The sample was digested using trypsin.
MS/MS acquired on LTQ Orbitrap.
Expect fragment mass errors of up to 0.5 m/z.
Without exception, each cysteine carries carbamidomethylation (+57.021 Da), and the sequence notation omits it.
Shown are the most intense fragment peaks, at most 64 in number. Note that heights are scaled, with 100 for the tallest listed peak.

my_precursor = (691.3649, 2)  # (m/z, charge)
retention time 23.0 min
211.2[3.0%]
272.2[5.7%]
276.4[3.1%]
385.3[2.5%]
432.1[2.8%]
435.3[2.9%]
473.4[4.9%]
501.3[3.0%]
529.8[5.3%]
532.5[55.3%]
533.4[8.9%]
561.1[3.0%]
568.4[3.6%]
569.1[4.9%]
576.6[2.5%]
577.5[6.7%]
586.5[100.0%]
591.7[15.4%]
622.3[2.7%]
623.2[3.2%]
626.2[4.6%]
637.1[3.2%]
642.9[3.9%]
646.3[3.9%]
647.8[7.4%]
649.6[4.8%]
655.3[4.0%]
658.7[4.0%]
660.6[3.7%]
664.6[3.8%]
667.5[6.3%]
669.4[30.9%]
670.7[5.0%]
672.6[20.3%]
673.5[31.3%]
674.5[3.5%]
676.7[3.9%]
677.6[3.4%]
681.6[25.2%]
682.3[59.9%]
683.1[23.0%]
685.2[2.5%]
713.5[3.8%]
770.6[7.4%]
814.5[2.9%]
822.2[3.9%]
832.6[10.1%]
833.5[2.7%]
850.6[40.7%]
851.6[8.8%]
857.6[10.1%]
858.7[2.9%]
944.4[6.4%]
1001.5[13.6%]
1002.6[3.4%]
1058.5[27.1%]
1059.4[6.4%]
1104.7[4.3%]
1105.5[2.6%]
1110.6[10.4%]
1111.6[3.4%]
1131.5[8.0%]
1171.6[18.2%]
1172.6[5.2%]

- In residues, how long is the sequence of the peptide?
  Peptide length = 13 residues.

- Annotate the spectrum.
  272.2 -> y2 +PR, 435.3 -> y3 +Y, 532.5 -> y4 +P, 669.4 -> y5 +H, 770.6 -> y6 +T, 857.6 -> y7 +S, 1001.5 -> y9 +GS, 501.3 -> y9++, 1058.5 -> y10 +G, 529.8 -> y10++, 1171.6 -> y11 +L, 586.5 -> y11++, 211.2 -> b2 +PI, 713.5 -> b8, 850.6 -> b9 +H, 1110.6 -> b11 +PY, 832.6 -> b9-H2O, 682.3 -> prec-H2O++, 533.4 -> y4 13C, 833.5 -> b9-H2O 13C, 851.6 -> b9 13C, 858.7 -> y7 13C, 1002.6 -> y9 13C, 1059.4 -> y10 13C, 1111.6 -> b11 13C, 1172.6 -> y11 13C

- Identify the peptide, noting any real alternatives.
  PILGGSSTHPYPR
Estimated probability: 0.99

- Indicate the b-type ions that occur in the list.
  b2, b8, b9 and b11.